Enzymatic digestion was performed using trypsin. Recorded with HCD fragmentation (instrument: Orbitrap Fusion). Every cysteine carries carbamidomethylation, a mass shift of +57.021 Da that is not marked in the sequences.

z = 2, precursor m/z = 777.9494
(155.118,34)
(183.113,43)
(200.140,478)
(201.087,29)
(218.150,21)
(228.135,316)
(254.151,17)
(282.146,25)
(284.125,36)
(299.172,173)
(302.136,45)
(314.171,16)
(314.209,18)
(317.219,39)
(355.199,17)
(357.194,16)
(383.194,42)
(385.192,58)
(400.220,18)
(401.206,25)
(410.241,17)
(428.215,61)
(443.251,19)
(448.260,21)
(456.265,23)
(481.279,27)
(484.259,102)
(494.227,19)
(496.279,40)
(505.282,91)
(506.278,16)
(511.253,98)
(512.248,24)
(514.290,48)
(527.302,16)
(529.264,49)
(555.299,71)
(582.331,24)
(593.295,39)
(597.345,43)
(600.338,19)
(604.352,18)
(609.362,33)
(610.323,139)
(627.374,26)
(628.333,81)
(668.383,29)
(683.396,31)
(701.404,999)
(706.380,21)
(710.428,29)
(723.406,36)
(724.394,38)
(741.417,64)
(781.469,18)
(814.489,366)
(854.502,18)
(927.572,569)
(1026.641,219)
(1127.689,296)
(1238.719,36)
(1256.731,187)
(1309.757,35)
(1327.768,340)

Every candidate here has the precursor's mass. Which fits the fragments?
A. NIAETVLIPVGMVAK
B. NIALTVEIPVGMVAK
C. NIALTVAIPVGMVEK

A fits best. Per candidate, the matched b and y ions number 19 for A, 13 for B and 5 for C.

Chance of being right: 99%
Interpreted peaks: y2 218.150, y3 317.219, y4 448.260, y5 505.282, y6 604.352, y7 701.404, y8 814.489, y9 927.572, y10 1026.641, y11 1127.689, y12 1256.731, y13 1327.768, b2 228.135, b3 299.172, b4 428.215, b5 529.264, b6 628.333, b7 741.417, b8 854.502, y12-H2O 1238.719, y13-H2O 1309.757, b3-NH3 282.146, b5-H2O 511.253, b6-H2O 610.323, b7-H2O 723.406, b7-NH3 724.394, a2 200.140, a4 400.220, a6 600.338, int(AE) 201.087, int(PVG) 254.151, int(AET-H2O) 284.125, int(AET) 302.136, int(IAE) 314.171, int(TVL) 314.209, int(PVGM) 385.192, int(AETV) 401.206, int(ETVL) 443.251, int(PVGMV) 484.259, int(PVGMVA) 555.299